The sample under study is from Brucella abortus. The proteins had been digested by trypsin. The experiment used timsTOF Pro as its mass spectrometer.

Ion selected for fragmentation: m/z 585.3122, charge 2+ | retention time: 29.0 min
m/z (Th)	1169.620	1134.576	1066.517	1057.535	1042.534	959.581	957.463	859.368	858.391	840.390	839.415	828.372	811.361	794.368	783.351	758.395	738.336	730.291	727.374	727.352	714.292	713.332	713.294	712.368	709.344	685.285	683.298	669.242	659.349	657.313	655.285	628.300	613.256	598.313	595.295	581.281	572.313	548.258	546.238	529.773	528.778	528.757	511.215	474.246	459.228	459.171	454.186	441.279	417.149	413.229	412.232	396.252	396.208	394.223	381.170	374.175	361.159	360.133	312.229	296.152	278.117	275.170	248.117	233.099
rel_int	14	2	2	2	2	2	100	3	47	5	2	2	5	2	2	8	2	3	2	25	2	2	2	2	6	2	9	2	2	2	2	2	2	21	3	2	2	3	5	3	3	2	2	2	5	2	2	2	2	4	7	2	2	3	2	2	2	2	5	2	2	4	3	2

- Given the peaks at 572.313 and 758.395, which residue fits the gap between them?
  The residue mass of tryptophan (W) is 186.079, which matches the gap of 186.082.

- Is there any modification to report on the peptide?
  Modifications to report: none.

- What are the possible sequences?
  LVVMEWHGAK
How sure: confident, 99%

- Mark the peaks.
  m/z 275.170: y3
m/z 312.229: b3
m/z 381.170: internal WHG
m/z 394.223: y4-H2O
m/z 412.232: y4
m/z 459.228: internal VVME
m/z 528.778: y9^2
m/z 546.238: internal VMEW
m/z 572.313: b5
m/z 581.281: y5-NH3
m/z 598.313: y5
m/z 709.344: y6-H2O
m/z 727.352: y6
m/z 758.395: b6
m/z 840.390: y7-H2O
m/z 858.391: y7
m/z 957.463: y8
m/z 1169.620: precursor

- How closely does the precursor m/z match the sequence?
  The theoretical value, m/z 585.3104, yields a relative error of +3.0 ppm.

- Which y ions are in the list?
  y3, y4, y5, y6, y7, y8 and y9.